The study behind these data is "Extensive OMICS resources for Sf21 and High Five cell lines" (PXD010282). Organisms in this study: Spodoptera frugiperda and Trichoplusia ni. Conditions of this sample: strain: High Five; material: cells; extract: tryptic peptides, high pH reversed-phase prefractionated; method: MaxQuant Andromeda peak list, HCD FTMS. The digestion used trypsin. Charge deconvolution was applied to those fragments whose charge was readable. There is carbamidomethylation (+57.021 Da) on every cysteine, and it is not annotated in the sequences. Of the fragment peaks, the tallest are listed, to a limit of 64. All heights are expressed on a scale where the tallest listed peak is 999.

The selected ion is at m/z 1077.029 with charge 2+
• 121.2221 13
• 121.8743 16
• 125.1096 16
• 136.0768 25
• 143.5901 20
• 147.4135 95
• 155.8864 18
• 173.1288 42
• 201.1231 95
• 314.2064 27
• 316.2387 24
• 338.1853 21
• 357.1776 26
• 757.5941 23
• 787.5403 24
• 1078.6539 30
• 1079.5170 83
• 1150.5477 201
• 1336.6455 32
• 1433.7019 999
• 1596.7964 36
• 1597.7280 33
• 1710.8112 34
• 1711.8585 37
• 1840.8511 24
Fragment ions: 338.19 (y2), 1079.52 (y9), 1150.55 (y10), 1336.65 (y12), 1433.70 (y13), 1710.81 (y15), 201.12 (b2), 314.21 (b3), 173.13 (a2), 357.18 (int(LEN)), 136.08 (immonium Y)
Best candidate: TVLENYPSVASEQNSPVYR, very high
Modifications: none
Monoisotopic mass: 2152.0437 Da
Share of listed intensity explained: 80%
Backbone bonds with an ion: 8 of 18
Protein: EIF-2-alpha kinase activator GCN1 (LOC113504678, A0A7E5WRW0)
Location: 548-566
Species: Trichoplusia ni
Precursor neutral mass: 2152.043 Da